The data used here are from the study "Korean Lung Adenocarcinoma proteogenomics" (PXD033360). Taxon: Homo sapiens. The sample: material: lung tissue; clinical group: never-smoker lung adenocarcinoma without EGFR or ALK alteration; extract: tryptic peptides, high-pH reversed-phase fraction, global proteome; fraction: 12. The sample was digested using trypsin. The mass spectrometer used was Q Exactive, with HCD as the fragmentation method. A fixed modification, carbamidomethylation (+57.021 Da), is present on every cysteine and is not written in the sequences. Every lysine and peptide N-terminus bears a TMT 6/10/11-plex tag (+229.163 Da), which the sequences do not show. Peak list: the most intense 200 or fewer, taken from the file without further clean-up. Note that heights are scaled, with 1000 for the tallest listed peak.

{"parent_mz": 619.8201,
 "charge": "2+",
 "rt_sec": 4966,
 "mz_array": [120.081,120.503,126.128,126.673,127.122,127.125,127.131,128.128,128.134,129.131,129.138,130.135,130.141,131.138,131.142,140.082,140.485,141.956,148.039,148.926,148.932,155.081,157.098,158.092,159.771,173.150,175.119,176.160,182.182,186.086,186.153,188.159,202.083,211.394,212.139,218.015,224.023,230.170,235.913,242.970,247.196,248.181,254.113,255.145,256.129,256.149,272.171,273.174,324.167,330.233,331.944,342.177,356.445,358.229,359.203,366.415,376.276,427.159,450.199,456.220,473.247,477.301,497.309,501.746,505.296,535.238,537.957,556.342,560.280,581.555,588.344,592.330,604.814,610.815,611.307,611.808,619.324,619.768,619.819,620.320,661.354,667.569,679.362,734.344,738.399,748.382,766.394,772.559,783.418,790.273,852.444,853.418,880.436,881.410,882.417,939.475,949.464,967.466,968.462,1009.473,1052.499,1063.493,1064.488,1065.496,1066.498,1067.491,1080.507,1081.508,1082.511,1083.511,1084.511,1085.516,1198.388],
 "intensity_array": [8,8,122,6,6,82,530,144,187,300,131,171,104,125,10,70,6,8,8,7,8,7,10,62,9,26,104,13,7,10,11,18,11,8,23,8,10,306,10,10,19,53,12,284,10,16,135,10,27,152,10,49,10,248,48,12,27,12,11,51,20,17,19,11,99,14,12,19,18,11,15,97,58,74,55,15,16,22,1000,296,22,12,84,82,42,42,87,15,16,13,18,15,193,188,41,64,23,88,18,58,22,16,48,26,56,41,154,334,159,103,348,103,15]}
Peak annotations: 120.081 = F immonium, 126.128 = reporter, 127.122 = reporter, 127.125 = reporter, 127.131 = reporter, 128.128 = reporter, 128.134 = reporter, 129.131 = reporter, 129.138 = reporter, 130.135 = reporter, 130.141 = reporter, 131.138 = reporter, 131.142 = reporter, 158.092 = y1-17, 175.119 = y1, 202.083 = SN internal, 230.170 = cleaved tag, 255.145 = y2-17, 256.149 = y2-17 iso1, 272.171 = y2, 273.174 = y2 iso1, 330.233 = a1, 342.177 = y3-17, 358.229 = b1, 359.203 = y3, 456.220 = y4-17, 473.247 = y4, 477.301 = a2, 505.296 = b2, 560.280 = y5, 592.330 = b3, 610.815 = parent-18^2, 611.307 = parent-17^2, 611.808 = parent-17^2 iso1, 619.819 = parent^2, 620.320 = parent^2 iso1, 661.354 = b4-18, 679.362 = b4, 734.344 = y7, 738.399 = a5, 748.382 = b5-18, 766.394 = b5, 852.444 = a6, 880.436 = b6, 881.410 = y8, 882.417 = y8 iso1, 939.475 = a7, 949.464 = b7-18, 967.466 = b7, 968.462 = b7 iso1
Match: QFSSSNSPR
Match confidence: 0.99
Other contenders: nothing close
Formula: C49[13C]4H84N15[15N]O18
Monoisotopic mass: 1237.6254 Da
Mass error: +0.2 ppm
Matched intensity: 73%
Cleavages seen: 8 of 8
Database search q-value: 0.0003
Species: Homo sapiens
Measured neutral mass: 1237.626 Da